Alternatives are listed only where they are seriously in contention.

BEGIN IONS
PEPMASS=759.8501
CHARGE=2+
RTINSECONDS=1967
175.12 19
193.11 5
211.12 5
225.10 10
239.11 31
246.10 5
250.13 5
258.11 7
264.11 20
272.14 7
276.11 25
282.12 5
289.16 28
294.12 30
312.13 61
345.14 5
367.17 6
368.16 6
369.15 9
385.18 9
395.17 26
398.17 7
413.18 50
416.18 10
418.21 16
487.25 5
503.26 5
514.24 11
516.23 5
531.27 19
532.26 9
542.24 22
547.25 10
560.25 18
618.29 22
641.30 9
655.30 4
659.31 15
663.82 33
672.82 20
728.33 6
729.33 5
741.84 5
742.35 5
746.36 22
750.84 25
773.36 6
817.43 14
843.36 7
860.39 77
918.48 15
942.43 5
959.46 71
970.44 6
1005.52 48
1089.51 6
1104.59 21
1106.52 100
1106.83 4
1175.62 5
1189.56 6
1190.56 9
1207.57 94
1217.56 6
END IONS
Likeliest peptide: SSHTFVNQAEENR, probability 99%
Modifications: none
Molecular formula: C62H95N21O24
Monoisotopic mass: 1517.6859 Da
Mass error: -0.2 ppm
Intensity explained: 72%
Backbone bonds with an ion: 11 of 12
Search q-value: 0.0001
Matched peaks:
175.12,y1
211.12,internal HT-28
225.10,internal SH
239.11,internal HT
272.14,y2-17
289.16,y2
294.12,b3-18
312.13,b3
385.18,a4
395.17,b4-18
413.18,b4
418.21,y3
542.24,b5-18
547.25,y4
560.25,b5
618.29,y5
641.30,b6-18
659.31,b6
663.82,y11-18^2
672.82,y11^2
728.33,y6-18
750.84,prec-18^2
773.36,b7
843.36,y7-17
860.39,y7
942.43,y8-17
959.46,y8
1106.52,y9
1189.56,y10-18
1190.56,y10-18 isotope
1207.57,y10
Probable second peptide in the scan: AGESAVSTASKPQMR (2+, m/z 760.38): b3 258.11, b4 345.14, b5 416.18, y4 531.27, y7 817.43, y8 918.48, y9 1005.52, y10 1104.59, y11 1175.62

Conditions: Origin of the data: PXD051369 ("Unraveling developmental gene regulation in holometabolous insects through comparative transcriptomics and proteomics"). The sample comes from Bombyx mori. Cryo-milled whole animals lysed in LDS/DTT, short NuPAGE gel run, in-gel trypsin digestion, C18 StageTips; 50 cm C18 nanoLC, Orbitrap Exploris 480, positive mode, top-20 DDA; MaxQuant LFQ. Recorded for this sample: material: whole animal; time: egg, freshly laid (white); stage: egg. Enzyme: trypsin. How were the spectra acquired? On Orbitrap Exploris 480, using HCD.